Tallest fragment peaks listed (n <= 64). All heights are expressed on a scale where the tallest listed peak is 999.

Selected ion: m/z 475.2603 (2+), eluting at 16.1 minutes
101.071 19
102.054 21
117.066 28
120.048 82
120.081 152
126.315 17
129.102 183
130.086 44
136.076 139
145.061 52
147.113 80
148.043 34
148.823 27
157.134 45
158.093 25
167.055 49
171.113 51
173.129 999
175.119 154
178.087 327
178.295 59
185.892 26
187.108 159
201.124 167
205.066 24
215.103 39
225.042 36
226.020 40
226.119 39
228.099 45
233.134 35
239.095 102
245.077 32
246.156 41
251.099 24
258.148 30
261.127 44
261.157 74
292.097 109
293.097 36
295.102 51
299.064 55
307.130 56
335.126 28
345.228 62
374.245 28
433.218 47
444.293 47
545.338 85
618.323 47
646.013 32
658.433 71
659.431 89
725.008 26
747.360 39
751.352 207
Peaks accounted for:
| m/z | ion |
|---|---|
| 175.119 | y1 +R |
| 246.156 | y2 +A |
| 345.228 | y3 +V |
| 444.293 | y4 +V |
| 545.338 | y5 +T |
| 658.433 | y6 +L |
| 145.061 | b2 +SG |
| 292.097 | b3 +M[+15.9949] |
| 158.093 | y1-NH3 |
| 228.099 | b3-CH4SO |
| 117.066 | a2 |
Top candidate: SGM[+15.9949]LTVVAR [90%]
Modifications: oxidation on M3; Molecular formula: C39H72N12O13S; Error: -0.2 ppm; Explained intensity: 15%; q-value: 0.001

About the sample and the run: The sample originates from Xenopus laevis. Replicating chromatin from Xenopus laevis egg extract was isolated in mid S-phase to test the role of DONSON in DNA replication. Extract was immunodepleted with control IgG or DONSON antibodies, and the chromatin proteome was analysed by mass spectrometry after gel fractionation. Sample conditions: material: egg extract replicating chromatin; fraction: band 06. The protease used was trypsin. The mass spectrometer used for acquisition was Orbitrap Fusion Lumos.